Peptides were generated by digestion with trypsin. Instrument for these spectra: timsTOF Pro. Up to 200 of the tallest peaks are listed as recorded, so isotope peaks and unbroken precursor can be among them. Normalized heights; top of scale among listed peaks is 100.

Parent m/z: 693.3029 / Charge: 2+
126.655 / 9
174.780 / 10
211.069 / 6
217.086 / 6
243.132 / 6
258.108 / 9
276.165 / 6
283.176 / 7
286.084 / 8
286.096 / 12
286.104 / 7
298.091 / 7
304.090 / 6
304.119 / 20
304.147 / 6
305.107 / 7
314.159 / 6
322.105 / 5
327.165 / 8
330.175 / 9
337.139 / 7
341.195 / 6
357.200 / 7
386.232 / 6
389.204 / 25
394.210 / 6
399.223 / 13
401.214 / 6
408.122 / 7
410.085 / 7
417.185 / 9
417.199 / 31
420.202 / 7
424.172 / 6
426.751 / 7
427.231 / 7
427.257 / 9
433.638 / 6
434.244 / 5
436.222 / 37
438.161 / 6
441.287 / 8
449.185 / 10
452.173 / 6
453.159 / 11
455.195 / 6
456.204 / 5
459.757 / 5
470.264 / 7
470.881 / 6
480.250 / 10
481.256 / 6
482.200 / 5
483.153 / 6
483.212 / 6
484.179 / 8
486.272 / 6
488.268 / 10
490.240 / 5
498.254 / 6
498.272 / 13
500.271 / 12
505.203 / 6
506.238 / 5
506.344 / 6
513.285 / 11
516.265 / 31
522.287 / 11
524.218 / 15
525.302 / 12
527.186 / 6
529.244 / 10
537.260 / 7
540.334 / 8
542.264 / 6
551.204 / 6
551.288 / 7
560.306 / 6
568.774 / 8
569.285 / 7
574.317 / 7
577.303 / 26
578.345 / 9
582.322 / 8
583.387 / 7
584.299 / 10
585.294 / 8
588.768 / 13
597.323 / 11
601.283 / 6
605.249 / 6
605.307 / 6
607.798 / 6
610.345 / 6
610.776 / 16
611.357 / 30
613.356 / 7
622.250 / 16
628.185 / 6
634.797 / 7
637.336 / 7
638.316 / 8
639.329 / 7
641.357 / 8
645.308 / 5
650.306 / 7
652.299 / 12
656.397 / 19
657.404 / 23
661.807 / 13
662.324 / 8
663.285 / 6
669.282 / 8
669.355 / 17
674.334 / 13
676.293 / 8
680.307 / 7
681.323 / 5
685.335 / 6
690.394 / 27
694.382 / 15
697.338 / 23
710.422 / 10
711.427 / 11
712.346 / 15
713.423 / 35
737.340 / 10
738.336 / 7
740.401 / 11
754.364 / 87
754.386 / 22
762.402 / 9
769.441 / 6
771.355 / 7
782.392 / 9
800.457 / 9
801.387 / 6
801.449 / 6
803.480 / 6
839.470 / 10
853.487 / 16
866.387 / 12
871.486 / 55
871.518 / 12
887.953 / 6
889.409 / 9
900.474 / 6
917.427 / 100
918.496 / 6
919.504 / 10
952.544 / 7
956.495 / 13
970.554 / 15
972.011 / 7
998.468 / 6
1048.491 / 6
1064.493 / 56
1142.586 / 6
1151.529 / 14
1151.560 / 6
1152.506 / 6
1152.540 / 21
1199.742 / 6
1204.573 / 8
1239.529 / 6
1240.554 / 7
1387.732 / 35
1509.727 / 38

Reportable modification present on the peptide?
Yes, it bears oxidation on M1.

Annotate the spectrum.
258.108	b3-CH4SO
322.105	b3
455.195	internal SFYG
482.200	internal FYGN
610.776	y10-H2O²⁺
697.338	y5
737.340	y6-NH3
754.364	y6
917.427	y7
1064.493	y8
1151.529	y9

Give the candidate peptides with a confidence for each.
M[+15.9949]SSFYGNFFNR
Estimated probability: 0.99
Close rivals: n/a

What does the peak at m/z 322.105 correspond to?
It is b3 at m/z 322.105: the first 3 residues (MSS), charge 1+.